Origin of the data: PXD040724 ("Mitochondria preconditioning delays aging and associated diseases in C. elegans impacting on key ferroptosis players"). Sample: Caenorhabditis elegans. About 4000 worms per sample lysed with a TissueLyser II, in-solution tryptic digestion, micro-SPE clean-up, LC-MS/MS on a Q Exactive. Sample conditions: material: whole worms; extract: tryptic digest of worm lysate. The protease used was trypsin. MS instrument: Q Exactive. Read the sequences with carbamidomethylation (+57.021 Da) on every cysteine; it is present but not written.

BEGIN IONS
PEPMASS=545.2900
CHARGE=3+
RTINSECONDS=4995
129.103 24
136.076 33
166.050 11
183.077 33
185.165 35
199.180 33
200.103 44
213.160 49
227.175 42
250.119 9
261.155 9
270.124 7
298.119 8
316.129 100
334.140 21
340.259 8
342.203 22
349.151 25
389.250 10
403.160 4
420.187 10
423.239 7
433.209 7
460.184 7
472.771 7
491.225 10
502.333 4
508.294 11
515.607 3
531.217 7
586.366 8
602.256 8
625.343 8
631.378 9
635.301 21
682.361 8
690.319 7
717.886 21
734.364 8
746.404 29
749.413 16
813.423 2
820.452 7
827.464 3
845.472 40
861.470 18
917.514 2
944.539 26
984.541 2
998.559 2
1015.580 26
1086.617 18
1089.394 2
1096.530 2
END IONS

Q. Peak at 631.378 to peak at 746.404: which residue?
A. Peak-to-peak difference 115.026; matches aspartate (D), residue mass 115.027.

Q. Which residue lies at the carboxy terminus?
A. Lysine (K).

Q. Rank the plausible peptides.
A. AQANYAAVVDELKNK
Certainty: 99%
Competing matches: -

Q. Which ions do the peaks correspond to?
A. b2 (200.103), y7 (845.472), Imm-Y (136.076), b2-17 (183.077), y6 (746.404), y9 (1015.580), y8 (944.539), int ANY (349.151), y1-18 (129.103), y13^2+ (717.886), y10 (1086.617), y9^2+ (508.294), int ANYA (420.187), y3 (389.250), y5 (631.378), y2 (261.155), b6-17 (602.256), y12^2+ (682.361), y11^2+ (625.343), y8^2+ (472.771), b5-17 (531.217), y7^2+ (423.239), b7 (690.319), y4 (502.333), y7-18 (827.464), y9-17 (998.559)

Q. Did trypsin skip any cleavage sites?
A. 1, on the C-terminal side of K13.

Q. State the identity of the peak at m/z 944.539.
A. The peak at m/z 944.539 is y8: the last 8 residues (VVDELKNK), charge 1+.